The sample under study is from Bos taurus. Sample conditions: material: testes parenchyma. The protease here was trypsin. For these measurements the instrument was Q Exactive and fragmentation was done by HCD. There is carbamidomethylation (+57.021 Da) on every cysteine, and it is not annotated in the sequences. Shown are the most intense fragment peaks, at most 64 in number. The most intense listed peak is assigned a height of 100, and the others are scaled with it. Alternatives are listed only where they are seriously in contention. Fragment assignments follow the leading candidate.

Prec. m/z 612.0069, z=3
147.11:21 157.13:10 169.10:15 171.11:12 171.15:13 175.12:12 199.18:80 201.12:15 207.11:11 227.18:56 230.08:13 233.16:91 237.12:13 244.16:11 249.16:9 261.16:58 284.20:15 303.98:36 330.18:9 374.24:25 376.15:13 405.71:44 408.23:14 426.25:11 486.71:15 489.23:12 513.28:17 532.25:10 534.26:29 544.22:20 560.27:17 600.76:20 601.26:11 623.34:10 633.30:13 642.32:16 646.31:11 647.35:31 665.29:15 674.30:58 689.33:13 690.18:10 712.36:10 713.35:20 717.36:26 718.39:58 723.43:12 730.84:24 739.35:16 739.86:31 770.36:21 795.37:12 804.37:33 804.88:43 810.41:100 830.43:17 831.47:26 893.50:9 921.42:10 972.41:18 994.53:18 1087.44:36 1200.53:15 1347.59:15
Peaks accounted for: 175.12 = y1 +R | 426.25 = y4 +PGP | 513.28 = y5 +S | 642.32 = y6 +E | 713.35 = y7 +A | 810.41 = y8 +P | 405.71 = y8++ | 171.11 = b2 +LG | 284.20 = b3 +L | 893.50 = b10-H2O
Putative peptide: LGLLAAGLDSLPAESPGPR
Match confidence: strong
Other candidates: none found
Calculated monoisotopic mass: 1832.9996 Da | Precursor error: -0.4 ppm | Share of listed intensity explained: 17% | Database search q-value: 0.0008 | Protein: Elastin microfibril interfacer 3 (EMILIN3, F1N2E4) | Taxon: Bos taurus | Residues whose order the peaks leave open: L1-G2, L4-L11, P16-P18
Looks chimeric with: ILFIFIDSDHTDNQR [z=3] - 227.18 = b2 | 374.24 = b3 | 532.25 = y4 | 633.30 = y5 | 770.36 = y6 | 972.41 = y8 | 1087.44 = y9 | 1200.53 = y10 | 1347.59 = y11